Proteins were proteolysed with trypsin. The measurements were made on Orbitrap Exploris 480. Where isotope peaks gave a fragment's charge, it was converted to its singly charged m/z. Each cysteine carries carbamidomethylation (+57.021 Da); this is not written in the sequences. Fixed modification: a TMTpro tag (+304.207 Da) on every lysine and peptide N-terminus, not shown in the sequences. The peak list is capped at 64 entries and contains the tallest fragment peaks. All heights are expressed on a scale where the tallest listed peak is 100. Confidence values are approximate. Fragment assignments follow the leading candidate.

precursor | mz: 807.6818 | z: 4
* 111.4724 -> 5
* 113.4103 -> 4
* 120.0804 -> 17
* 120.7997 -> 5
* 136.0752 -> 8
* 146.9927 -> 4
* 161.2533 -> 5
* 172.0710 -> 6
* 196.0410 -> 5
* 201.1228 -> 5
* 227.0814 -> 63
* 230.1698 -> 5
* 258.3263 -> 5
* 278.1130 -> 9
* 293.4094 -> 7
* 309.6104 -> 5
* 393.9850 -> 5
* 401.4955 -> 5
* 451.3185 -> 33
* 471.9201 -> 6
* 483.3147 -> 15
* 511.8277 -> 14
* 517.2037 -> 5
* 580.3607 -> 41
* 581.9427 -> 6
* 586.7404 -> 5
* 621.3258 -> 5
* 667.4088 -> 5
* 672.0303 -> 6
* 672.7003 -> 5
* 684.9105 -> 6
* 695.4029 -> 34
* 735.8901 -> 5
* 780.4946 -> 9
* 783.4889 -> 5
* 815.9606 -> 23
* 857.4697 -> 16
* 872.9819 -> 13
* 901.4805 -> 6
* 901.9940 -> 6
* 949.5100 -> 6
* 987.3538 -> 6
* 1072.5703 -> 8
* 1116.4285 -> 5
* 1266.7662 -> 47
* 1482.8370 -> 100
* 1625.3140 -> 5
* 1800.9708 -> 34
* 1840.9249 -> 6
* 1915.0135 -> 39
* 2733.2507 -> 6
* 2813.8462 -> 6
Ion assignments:
- y1 +K, 451.3185
- y2 +E, 580.3607
- y4 +NY, 857.4697
- b3++ +VKE, 483.3147
- b4++ +G, 511.8277
- b6 +PF, 1266.7662
- b8 +TD, 1482.8370
- b11 +FNG, 1800.9708
- b12 +N, 1915.0135
- int NG, 172.0710
- int NY, 278.1130
- F immonium, 120.0804
- Y immonium, 136.0752
Potential peptides:
1) VKEGPFTDFNGNVEEVNYEK: probable
Molecular formula: C127[13C]21H226N28[15N]6O45
Calculated mass: 3226.6968 Da
Precursor error: +0.4 ppm
Intensity explained: 54%
Bonds covered: 9 of 19
Precursor neutral mass: 3226.698 Da
Residues whose order the peaks leave open: V1-E3, P5-F6, T7-D8, F9-G11, V13-V16, N17-Y18